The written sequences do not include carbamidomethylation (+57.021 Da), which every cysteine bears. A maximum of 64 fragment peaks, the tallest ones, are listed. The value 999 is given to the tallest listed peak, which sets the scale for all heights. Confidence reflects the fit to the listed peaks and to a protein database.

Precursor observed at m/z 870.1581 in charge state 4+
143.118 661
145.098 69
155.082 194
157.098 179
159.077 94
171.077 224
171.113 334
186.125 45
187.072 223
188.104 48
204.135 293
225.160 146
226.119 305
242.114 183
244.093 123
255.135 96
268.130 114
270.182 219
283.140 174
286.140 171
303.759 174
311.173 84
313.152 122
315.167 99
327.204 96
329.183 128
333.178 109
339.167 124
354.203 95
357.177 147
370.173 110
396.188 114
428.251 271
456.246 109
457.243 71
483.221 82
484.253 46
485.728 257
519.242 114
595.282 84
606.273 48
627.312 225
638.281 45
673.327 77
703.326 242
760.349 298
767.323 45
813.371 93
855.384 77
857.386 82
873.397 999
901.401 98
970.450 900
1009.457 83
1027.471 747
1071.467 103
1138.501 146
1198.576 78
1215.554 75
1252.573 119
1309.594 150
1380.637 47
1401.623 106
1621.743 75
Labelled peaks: no assignments
Leading candidate: unknown
Neutral mass: 3476.603 Da

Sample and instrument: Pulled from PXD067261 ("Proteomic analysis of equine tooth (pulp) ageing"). Sample source (organism): Equus caballus. Sample conditions: material: dental pulp of cheek tooth; extract: guanidine hydrochloride extract. The protease here was trypsin. Spectrometer: Q Exactive HF.